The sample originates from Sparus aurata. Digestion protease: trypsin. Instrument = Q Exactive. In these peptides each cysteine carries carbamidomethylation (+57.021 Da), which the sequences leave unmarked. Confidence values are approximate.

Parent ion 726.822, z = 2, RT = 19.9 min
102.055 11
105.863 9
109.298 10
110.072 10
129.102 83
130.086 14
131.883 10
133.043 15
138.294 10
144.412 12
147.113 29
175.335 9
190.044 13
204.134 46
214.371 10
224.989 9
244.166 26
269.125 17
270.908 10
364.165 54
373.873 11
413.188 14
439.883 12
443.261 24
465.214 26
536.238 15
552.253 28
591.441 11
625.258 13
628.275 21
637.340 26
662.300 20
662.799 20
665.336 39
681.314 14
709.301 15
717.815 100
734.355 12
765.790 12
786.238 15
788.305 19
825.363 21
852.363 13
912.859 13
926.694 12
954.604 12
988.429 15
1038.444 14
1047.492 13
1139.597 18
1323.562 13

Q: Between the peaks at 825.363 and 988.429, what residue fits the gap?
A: The gap is 163.066, which matches tyrosine (Y), residue mass 163.063.

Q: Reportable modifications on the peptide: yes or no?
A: No, nothing to report.

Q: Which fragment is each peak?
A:
147.11	y1 +K
204.13	y2 +G
364.17	y3 +C
465.21	y4 +T
628.28	y5 +Y
788.31	y6 +C
1038.44	y8 +HL
662.30	y10++ +RE
552.25	b4
665.34	b5 +L
825.36	b6 +C
413.19	b6++
988.43	b7 +Y
625.26	b9++ +TC
129.10	y1-H2O
130.09	y1-NH3
269.13	b2-NH3
536.24	b8-H2O++
102.06	a1
637.34	a5
717.82	precursor-H2O++
110.07	H immonium
133.04	C(cam) immonium
662.80	y10++ iso1

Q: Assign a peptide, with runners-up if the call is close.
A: EREHLCYTCGK, probability 99%